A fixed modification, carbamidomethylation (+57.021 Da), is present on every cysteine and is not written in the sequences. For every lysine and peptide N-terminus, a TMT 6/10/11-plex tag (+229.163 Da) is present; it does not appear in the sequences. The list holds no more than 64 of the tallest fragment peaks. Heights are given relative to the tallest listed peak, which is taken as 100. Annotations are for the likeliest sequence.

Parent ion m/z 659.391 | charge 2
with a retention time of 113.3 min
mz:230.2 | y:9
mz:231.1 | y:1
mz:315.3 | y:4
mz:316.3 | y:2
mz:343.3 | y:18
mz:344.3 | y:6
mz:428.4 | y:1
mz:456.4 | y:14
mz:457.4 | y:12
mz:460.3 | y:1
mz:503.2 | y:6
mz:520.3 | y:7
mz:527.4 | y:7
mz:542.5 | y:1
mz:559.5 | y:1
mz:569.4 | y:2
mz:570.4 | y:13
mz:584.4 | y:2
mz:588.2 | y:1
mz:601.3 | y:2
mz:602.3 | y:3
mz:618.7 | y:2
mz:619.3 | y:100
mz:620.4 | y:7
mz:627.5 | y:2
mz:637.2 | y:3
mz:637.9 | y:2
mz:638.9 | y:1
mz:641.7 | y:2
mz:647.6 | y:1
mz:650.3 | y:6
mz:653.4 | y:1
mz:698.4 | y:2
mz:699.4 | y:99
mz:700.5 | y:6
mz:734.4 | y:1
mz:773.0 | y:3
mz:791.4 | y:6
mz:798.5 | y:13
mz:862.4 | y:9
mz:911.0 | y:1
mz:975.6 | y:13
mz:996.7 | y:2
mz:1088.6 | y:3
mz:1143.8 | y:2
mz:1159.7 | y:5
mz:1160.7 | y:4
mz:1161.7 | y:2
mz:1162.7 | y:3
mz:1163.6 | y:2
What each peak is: 520.3 y4, 619.3 y5, 791.4 y7, 862.4 y8, 975.6 y9, 343.3 b1, 456.4 b2, 527.4 b3, 584.4 b4, 699.4 b5, 798.5 b6, 996.7 b8, 602.3 y5-17, 315.3 a1, 428.4 a2, 650.3 precursor-18(2+), 620.4 y5 isotope, 700.5 b5 isotope
Proposed sequence: LLAGDVPTFR 0.99
Mods: only the fixed ones
Monoisotopic mass: 1316.7655 Da
Share of listed intensity explained: 76%
Bonds covered: 7 of 9
Source protein: Nuclear pore complex protein Nup98-Nup96 (PAPYR_6845, A0ABQ8ULG2)
Protein positions: 2159-2168
Taxon: Paratrimastix pyriformis
Order taken from the database: P7-T8, F9-R10

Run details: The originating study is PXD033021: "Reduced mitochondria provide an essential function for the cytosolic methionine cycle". Material from Paratrimastix pyriformis was analysed. Sample conditions: material: cells; tmt channels: differential centrifugation subcellular fractions (LOPIT). Digestion was done with trypsin. Run on Orbitrap Fusion, fragmented with CID. Fragments were measured at unit resolution, so match them within 0.5 m/z.